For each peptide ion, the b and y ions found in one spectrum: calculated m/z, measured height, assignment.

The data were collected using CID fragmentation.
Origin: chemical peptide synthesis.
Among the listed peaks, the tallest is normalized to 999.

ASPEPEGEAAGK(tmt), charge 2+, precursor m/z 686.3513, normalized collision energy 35
376.276 50 y1
385.172 30 b4
433.297 100 y2
482.225 10 b5
494.269 310 y8^2
504.334 80 y3
575.371 90 y4
607.317 999 y10^2
611.267 30 b6
650.833 50 y11^2
668.289 220 b7
704.414 20 y5
761.435 50 y6
797.331 40 b8
868.368 40 b9
939.405 50 b10
987.531 230 y8
1116.573 20 y9
1213.626 10 y10

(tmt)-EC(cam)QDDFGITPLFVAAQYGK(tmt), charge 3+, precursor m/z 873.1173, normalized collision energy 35
359.213 61 b1
376.276 696 y1
398.232 61 y5^2
433.297 969 y2
556.819 91 y8^2
596.361 999 y3
647.302 61 b3
661.887 242 y10^2
712.411 182 y11^2
724.419 605 y4
762.329 121 b4
768.953 91 y12^2
795.456 545 y5
797.464 212 y13^2
866.493 212 y6
877.356 61 b5
928.511 91 y15^2
965.562 121 y7
986.025 61 y16^2
1024.424 182 b6
1050.054 91 y17^2
1081.446 121 b7
1112.630 151 y8
1130.069 61 y18^2
1194.530 787 b8
1295.578 666 b9
1322.767 61 y10
1505.714 121 b11
1652.783 61 b12
1751.851 61 b13

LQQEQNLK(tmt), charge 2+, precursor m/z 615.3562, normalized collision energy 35
242.150 130 b2
366.234 10 y4^2
370.208 110 b3
376.276 999 y1
430.756 20 y5^2
489.360 260 y2
494.785 599 y6^2
499.251 150 b4
558.814 80 y7^2
603.403 440 y3
627.310 60 b5
731.461 320 y4
741.353 110 b6
854.437 280 b7
860.504 270 y5
988.562 330 y6

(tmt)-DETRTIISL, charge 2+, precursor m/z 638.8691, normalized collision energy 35
219.134 110 y2
332.218 30 y3
345.197 470 b1
351.729 30 y6^2
366.198 150 b4^2
416.722 240 b5^2
445.302 20 y4
473.264 559 b6^2
474.240 859 b2
529.806 999 b7^2
546.350 10 y5
573.322 989 b8^2
575.287 80 b3
702.451 50 y6
731.389 60 b4
803.499 999 y7
832.436 20 b5
932.541 440 y8
945.520 100 b6
1058.604 120 b7
1145.636 10 b8

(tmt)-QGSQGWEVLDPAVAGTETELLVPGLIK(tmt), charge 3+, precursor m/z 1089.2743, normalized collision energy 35
376.276 60 y1
489.360 40 y2
602.444 20 y3
630.341 10 b4
659.465 30 y4
687.362 10 b5
720.947 10 y11^2
756.518 999 y5
799.982 20 y13^2
855.586 230 y6
873.442 20 b6
885.035 20 y15^2
968.671 80 y7
1002.484 40 b7
1026.593 20 y18^2
1101.553 40 b8
1132.669 10 y20^2
1197.191 90 y21^2
1210.797 20 y9
1214.637 160 b9
1290.230 30 y22^2
1311.845 20 y10
1329.664 160 b10
1426.286 10 y25^2
1454.797 20 y26^2
1497.754 30 b12
1596.822 80 b13
1598.957 20 y13
1667.859 50 b14
1669.994 10 y14
1954.971 10 b17

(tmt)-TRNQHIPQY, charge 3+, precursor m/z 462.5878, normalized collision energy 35
182.081 140 y1
310.140 40 y2
365.214 70 b4^2
393.201 180 y6^2
407.193 240 y3
433.743 160 b5^2
490.285 999 b6^2
520.277 20 y4
538.812 50 b7^2
602.841 500 b8^2
657.336 20 y5

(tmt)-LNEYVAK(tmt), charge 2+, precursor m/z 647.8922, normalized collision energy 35
343.254 649 b1
376.276 839 y1
447.313 629 y2
457.297 340 b2
546.381 589 y3
586.340 959 b3
709.445 689 y4
749.403 779 b4
838.487 300 y5
848.472 869 b5
919.509 490 b6
952.530 999 y6

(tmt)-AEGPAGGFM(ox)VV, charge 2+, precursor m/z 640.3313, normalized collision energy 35
217.155 111 y2
301.207 55 b1
364.190 166 y3
430.250 111 b2
487.271 55 b3
511.258 111 y4
568.280 999 y5
584.324 55 b4
625.301 444 y6
655.361 555 b5
712.383 166 b6
769.404 166 b7
850.413 111 y9
916.473 444 b8
979.455 55 y10
1063.508 610 b9